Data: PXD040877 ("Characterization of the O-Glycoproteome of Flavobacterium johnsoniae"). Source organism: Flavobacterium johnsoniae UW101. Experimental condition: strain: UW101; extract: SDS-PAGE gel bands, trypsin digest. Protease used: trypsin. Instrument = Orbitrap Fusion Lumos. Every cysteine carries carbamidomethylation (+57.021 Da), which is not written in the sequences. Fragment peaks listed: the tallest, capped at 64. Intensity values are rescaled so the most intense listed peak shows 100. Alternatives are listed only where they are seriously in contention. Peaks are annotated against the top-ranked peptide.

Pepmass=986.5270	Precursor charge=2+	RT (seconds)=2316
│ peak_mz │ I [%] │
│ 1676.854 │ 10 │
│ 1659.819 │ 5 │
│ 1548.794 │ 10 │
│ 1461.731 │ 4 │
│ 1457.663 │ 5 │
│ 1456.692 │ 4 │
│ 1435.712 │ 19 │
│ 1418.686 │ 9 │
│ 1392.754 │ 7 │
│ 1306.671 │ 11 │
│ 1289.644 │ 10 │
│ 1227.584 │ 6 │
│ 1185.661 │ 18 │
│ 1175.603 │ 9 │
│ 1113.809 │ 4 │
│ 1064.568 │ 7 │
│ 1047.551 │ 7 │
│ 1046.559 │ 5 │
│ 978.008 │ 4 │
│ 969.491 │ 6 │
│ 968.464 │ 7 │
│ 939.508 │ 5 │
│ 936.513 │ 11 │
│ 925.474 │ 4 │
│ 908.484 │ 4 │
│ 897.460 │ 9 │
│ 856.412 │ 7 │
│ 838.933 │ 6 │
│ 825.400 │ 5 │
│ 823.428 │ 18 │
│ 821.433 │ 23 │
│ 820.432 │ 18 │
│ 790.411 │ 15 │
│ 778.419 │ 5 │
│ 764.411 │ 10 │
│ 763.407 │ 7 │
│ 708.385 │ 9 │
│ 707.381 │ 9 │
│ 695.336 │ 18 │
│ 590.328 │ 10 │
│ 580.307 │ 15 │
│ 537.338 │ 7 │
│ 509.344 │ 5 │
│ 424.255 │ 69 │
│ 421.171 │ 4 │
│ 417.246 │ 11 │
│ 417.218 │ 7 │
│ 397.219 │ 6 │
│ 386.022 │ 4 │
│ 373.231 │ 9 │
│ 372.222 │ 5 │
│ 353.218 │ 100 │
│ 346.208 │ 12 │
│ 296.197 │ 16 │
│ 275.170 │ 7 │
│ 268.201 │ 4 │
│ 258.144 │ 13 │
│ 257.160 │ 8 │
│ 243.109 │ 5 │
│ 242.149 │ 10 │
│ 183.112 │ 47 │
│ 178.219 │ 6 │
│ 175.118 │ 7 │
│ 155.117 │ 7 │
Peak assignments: {"155.117": "a2", "183.112": "b2", "242.149": "int(QL)", "243.109": "int(NQ)", "257.160": "y2-H2O", "258.144": "y2-NH3", "268.201": "a3", "275.170": "y2", "296.197": "b3", "346.208": "y3", "353.218": "b4", "417.246": "y4", "421.171": "int(DYAA)", "424.255": "b5", "509.344": "a6", "537.338": "b6", "580.307": "y5", "695.336": "y6", "823.428": "y7", "838.933": "y15++", "908.484": "b9", "936.513": "y8", "978.008": "precursor-NH3++", "1046.559": "y9-H2O", "1047.551": "y9-NH3", "1064.568": "y9", "1175.603": "y10-NH3", "1289.644": "y11-NH3", "1306.671": "y11", "1392.754": "b13", "1418.686": "y12-NH3", "1435.712": "y12", "1548.794": "y13", "1659.819": "y15-NH3", "1676.854": "y15"}
Potential peptides:
1) [Delta:H(2)C(2)]-VGIGAIENQQLKDYAAQK - 90%
PTMs: an acetaldehyde adduct on the N-terminus | Theoretical neutral mass: 1971.0425 Da | Share of listed intensity explained: 69% | Bonds covered: 14 of 17 | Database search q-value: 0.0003 | Protein: (P)ppGpp synthetase I, SpoT/RelA (Fjoh_2223, A5FHR5) | Location: 540-557 | Stretches of unproven order: V1-G2, N8-Q9, Q17-K18